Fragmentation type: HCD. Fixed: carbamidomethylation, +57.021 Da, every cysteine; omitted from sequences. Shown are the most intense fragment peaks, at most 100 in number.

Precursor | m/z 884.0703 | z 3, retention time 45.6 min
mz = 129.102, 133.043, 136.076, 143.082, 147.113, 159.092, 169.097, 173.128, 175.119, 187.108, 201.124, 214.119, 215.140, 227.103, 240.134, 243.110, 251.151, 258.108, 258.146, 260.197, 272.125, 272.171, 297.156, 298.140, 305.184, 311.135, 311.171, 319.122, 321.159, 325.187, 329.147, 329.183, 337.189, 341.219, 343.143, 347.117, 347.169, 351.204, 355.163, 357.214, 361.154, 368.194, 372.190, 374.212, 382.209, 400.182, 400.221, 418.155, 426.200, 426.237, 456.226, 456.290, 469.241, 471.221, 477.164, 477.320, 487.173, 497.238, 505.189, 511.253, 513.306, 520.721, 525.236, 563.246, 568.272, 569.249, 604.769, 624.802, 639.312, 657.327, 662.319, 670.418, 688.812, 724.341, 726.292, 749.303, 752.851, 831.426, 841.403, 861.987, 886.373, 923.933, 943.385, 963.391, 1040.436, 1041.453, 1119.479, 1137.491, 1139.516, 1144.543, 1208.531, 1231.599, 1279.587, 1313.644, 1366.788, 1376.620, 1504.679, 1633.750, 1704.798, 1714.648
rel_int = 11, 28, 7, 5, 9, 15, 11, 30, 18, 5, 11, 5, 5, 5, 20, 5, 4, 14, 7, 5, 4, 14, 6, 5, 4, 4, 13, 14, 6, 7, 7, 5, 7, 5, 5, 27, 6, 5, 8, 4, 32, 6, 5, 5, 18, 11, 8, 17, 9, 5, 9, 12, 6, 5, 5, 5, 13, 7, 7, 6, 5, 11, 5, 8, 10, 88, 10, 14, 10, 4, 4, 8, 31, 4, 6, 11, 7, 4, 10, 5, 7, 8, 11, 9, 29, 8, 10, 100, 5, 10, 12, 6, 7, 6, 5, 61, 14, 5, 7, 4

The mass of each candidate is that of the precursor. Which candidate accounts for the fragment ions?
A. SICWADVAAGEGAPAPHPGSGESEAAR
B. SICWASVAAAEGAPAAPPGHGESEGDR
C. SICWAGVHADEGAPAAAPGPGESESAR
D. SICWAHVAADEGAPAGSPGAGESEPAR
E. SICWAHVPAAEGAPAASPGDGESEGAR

B
Ion types: b and y; matched: 4 for A, 22 for B, 3 for C, 3 for D and 5 for E.

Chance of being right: 0.99
Labelled peaks: 175.119 y1, 347.169 y3, 563.246 y5, 749.303 y7, 886.373 y8, 943.385 y9, 1040.436 y10, 520.721 y10 2+, 1137.491 y11, 569.249 y11 2+, 1208.531 y12, 604.769 y12 2+, 1279.587 y13, 1376.620 y14, 688.812 y14 2+, 724.341 y15 2+, 1504.679 y16, 752.851 y16 2+, 1633.750 y17, 923.933 y20 2+, 201.124 b2, 361.154 b3, 1119.479 y11-H2O, 343.143 b3-H2O, 173.128 a2, 143.082 int(AA), 169.097 int(AP), 187.108 int(SV), 214.119 int(AAA), 240.134 int(APA), 258.108 int(AEG), 258.146 int(ASV), 272.125 int(AAE), 297.156 int(GAPA), 311.171 int(APAA), 319.122 int(CW-CO), 329.147 int(AAEG), 329.183 int(ASVA), 337.189 int(PAAP), 347.117 int(CW), 355.163 int(EGAP), 418.155 int(CWA), 505.189 int(CWAS), 133.043 C(cam) immonium, 159.092 W immonium